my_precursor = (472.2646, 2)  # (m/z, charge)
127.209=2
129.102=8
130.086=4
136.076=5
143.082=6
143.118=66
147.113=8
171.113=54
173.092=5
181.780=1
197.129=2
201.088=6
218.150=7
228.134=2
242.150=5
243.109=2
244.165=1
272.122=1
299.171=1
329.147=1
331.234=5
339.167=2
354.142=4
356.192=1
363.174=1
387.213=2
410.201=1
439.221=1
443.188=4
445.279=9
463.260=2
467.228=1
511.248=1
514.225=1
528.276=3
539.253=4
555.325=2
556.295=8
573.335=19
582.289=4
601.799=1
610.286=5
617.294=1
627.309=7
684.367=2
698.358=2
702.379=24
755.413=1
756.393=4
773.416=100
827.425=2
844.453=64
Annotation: {"129.102": "y(1)-18", "130.086": "y(1)-17", "143.082": "internal-AA", "143.118": "a(2)", "147.113": "y(1)", "171.113": "b(2)", "173.092": "internal-AE-28", "201.088": "internal-AE", "218.150": "y(2)", "228.134": "internal-NL", "242.150": "b(3)", "243.109": "internal-QN", "272.122": "internal-AAE", "299.171": "internal-NLA", "329.147": "internal-AEQ", "331.234": "y(3)", "356.192": "internal-QNL", "387.213": "y(7)^2", "443.188": "internal-AEQN", "445.279": "y(4)", "463.260": "precursor-18^2", "573.335": "y(5)", "684.367": "y(6)-18", "702.379": "y(6)", "756.393": "y(7)-17", "773.416": "y(7)", "827.425": "y(8)-17", "844.453": "y(8)"}
Hits:
1. VAAEQNLAK: 0.99
PTMs: none; Calculated mass: 942.5134 Da; Precursor error: +1.3 ppm; Intensity explained: 87%; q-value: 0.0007; Source protein: Histidine triad nucleotide-binding protein 1 (HINT1, A0A2B4SJP6); Organism: Stylophora pistillata; Neutral mass: 942.515 Da; Residues the ladder does not order: none

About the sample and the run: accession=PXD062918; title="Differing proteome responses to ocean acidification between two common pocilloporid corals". The origin of the sample is Stylophora pistillata. Experimental condition: material: whole body tissue; treatment: seawater pCO2 ~480 ppm (control); time: 62 days; medium: seawater at 28 C; method: Q Exactive HF, label-free. Digestion was done with trypsin. Fragmentation was done with HCD.